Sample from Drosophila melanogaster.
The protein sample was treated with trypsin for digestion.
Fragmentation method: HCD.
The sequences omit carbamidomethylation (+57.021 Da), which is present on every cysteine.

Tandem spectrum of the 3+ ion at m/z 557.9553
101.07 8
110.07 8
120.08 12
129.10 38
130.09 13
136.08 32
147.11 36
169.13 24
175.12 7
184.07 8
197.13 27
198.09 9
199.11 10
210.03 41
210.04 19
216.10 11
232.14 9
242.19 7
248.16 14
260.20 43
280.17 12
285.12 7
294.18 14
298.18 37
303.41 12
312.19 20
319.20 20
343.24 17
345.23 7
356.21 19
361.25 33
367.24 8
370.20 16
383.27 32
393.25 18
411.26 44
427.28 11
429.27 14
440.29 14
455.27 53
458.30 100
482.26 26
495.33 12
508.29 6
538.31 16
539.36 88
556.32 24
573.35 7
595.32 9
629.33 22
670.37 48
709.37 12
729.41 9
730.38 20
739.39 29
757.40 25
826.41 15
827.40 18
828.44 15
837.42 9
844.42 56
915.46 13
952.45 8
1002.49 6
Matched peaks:
  147.11 y1 +K
  248.16 y2 +T
  319.20 y3 +A
  482.26 y4 +Y
  629.33 y5 +F
  730.38 y6 +T
  844.42 y7 +N
  915.46 y8 +A
  1002.49 y9 +S
  356.21 b3 +RQA
  455.27 b4 +V
  556.32 b5 +T
  670.37 b6 +N
  757.40 b7 +S
  828.44 b8 +A
  129.10 y1-H2O
  130.09 y1-NH3
  826.41 y7-H2O
  827.40 y7-NH3
  538.31 b5-H2O
  739.39 b7-H2O
  370.20 b7-H2O++
  427.28 a4
  729.41 a7
  101.07 immonium Q
  120.08 immonium F
  136.08 immonium Y
Likeliest peptide: RQAVTNSANTFYATK
Confidence: very strong
PTMs: none
Monoisotopic mass: 1670.8376 Da
Error: +3.8 ppm
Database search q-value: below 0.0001
Observed mass: 1670.844 Da